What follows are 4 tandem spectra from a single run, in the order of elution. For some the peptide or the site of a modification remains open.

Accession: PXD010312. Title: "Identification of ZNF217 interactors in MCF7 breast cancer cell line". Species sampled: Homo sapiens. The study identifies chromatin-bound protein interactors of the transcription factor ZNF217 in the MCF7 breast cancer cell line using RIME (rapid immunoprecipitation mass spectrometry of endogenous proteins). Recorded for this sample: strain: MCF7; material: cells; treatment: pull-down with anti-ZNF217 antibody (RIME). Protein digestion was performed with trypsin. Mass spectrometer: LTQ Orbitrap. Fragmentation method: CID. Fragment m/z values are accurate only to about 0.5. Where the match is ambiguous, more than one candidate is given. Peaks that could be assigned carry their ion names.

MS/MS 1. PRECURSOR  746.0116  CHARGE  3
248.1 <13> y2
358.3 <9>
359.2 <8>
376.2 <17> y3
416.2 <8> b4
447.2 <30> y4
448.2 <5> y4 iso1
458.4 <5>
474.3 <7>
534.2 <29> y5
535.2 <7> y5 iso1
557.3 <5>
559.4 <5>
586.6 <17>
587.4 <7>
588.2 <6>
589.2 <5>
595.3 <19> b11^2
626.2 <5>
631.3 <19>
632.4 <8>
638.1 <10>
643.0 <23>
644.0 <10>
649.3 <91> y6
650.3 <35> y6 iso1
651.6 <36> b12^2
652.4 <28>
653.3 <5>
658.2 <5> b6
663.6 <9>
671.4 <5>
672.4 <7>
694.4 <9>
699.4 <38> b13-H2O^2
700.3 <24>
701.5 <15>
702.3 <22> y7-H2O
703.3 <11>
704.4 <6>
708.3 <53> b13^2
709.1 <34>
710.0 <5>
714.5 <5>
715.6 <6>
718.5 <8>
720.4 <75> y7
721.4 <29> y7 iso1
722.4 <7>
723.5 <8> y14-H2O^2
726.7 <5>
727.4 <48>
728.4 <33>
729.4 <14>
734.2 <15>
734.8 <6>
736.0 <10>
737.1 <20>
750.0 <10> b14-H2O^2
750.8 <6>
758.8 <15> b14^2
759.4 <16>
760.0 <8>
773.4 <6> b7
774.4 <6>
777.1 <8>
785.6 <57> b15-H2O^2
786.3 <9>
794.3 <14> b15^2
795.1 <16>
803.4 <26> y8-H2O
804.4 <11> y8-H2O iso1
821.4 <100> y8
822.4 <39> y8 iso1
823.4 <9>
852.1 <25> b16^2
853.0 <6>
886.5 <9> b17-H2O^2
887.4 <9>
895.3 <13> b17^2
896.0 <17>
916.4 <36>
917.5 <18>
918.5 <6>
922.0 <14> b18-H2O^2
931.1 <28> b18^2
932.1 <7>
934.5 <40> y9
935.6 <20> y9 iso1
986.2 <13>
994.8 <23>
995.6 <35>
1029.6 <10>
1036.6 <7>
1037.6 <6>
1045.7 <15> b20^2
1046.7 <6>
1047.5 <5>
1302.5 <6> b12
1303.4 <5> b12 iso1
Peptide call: N[Deamidated]DGKNQDTEDALLTADSAQTK
Certainty: leaning
Not ruled out: NDGKN[Deamidated]QDTEDALLTADSAQTK (doubtful)
Same sequence; the site is what is uncertain.

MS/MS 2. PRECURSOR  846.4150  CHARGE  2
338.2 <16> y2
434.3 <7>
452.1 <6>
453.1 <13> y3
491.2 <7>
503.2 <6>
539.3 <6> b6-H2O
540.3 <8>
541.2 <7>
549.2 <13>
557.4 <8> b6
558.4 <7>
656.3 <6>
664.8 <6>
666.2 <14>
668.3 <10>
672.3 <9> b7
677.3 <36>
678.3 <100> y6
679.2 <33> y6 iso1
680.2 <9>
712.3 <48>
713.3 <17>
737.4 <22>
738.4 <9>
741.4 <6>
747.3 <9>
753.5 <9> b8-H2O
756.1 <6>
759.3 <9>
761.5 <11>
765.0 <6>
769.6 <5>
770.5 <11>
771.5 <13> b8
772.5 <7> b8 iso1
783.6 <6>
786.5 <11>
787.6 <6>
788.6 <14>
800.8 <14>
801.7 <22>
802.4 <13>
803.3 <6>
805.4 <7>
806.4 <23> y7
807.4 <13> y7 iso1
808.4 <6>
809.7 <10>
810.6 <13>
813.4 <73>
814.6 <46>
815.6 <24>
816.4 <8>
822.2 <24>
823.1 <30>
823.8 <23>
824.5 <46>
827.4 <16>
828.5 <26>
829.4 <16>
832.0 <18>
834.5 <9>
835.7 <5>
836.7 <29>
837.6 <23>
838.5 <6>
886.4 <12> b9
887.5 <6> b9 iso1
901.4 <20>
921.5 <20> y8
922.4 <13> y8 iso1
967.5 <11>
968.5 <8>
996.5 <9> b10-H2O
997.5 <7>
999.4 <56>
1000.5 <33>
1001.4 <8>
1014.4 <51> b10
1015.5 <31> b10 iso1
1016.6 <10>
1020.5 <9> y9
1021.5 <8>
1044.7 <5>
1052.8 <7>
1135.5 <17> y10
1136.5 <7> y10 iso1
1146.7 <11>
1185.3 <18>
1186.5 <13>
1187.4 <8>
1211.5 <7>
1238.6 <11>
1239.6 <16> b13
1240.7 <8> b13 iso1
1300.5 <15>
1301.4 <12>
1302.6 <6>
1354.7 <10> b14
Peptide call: SSVVALDVDQPGAN[Deamidated]YR
Certainty: fairly confident
Modifications: deamidation on N14
Calculated monoisotopic mass: 1690.8162 Da
Precursor error: -0.5 ppm
Intensity explained: 29%
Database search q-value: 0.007

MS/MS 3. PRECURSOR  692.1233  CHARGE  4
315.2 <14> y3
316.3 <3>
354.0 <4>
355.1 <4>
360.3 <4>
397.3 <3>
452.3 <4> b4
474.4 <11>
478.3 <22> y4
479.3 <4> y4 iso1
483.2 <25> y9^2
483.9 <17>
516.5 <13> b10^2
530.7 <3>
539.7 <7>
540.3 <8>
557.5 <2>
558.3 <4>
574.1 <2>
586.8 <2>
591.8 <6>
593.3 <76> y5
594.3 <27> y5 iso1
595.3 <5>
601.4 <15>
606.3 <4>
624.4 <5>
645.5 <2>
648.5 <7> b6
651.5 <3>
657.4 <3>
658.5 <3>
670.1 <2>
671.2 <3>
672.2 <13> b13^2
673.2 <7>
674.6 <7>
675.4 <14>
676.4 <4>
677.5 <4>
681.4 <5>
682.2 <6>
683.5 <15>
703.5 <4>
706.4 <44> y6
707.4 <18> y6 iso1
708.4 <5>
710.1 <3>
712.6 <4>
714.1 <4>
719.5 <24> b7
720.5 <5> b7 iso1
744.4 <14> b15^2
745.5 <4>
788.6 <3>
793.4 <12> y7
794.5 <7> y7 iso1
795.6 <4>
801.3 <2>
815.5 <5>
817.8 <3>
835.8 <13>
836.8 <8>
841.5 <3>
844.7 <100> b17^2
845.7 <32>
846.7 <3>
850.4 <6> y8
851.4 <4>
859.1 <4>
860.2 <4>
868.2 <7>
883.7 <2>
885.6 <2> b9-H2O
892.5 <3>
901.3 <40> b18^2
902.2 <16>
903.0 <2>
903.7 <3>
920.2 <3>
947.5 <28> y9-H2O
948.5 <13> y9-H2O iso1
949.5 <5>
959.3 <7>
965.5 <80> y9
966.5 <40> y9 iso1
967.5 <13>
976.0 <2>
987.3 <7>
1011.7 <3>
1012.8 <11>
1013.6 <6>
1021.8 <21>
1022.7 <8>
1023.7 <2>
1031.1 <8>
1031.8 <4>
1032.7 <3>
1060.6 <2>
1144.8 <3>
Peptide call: LKPLPVAPSQPTLGSSNIN[Deamidated]GSIDYPAK
Certainty: fairly confident
Modifications: deamidation on N19
Calculated monoisotopic mass: 2764.4647 Da
Precursor error: -0.2 ppm
Intensity explained: 59%
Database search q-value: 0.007

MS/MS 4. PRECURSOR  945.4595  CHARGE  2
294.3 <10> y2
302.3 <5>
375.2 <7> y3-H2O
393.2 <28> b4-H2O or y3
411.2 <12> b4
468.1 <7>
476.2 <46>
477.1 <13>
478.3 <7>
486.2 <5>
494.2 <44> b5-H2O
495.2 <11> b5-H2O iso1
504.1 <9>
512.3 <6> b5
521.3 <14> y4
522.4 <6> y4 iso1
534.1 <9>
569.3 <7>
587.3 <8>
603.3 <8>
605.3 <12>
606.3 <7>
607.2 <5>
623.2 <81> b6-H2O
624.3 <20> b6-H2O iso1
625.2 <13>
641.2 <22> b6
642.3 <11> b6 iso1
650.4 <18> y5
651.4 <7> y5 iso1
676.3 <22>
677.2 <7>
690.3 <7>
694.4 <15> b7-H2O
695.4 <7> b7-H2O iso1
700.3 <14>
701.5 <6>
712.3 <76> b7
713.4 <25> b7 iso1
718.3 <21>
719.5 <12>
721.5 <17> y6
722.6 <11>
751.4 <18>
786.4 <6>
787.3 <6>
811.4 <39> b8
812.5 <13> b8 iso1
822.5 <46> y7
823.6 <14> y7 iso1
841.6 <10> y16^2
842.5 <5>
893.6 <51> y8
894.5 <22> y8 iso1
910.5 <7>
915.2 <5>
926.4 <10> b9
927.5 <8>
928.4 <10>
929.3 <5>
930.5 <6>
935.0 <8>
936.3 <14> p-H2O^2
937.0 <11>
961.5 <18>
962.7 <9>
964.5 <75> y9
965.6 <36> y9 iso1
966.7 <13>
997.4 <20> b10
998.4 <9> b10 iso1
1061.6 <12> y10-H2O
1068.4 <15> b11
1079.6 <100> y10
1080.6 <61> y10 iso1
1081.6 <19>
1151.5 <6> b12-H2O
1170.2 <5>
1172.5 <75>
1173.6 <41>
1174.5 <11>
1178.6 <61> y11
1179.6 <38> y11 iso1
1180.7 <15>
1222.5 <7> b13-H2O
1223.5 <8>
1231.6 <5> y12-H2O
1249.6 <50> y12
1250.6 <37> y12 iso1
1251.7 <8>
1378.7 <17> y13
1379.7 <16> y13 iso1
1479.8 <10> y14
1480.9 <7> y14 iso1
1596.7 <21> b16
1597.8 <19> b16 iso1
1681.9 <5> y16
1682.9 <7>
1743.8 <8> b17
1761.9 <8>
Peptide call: GETTTEAVDAATAEKVFK with a sodium ion in place of a proton (+21.982 Da); the site is not settled
Certainty: fairly confident